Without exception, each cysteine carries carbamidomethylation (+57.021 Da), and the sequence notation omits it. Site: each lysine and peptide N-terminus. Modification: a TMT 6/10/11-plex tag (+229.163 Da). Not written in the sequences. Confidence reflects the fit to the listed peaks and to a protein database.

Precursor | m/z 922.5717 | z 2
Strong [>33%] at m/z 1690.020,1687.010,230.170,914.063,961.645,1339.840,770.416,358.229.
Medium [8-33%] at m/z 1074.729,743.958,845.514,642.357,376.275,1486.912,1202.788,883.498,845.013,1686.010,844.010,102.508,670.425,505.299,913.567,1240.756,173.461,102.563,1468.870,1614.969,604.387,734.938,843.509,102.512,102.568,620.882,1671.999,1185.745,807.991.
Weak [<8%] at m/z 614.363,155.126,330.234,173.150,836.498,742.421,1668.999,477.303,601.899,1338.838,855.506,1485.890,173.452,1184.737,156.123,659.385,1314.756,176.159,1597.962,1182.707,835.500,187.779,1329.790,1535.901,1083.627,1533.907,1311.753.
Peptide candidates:
* QFHQIKVEK (confident)
Calculated mass: 1843.1288 Da
Matched intensity: 50%
Protein: Calcium-binding tyrosine phosphorylation-regulated protein (CABYR, O75952)
Residues: 61-69
Organism: Homo sapiens
Neutral mass: 1843.129 Da
Assignments: 230.170 -> tag ion; 330.234 -> a_1; 358.229 -> b_1; 376.275 -> y_1; 477.303 -> a_2; 505.299 -> b_2; 601.899 -> y_6++; 604.387 -> y_3; 614.363 -> a_3; 620.882 -> b_6++; 642.357 -> b_3; 734.938 -> b_8++; 742.421 -> a_4; 743.958 -> y_8++; 770.416 -> b_4; 855.506 -> a_5; 883.498 -> b_5; 913.567 -> precursor-H2O++; 914.063 -> precursor-NH3++; 961.645 -> y_4; 1074.729 -> y_5; 1202.788 -> y_6; 1240.756 -> b_6; 1468.870 -> b_8; 1486.912 -> y_8

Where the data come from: The sample analysed here came from Homo sapiens. Recorded for this sample: material: sperm from semen; clinical group: normal. Protease: trypsin. Instrument: Orbitrap Fusion, HCD.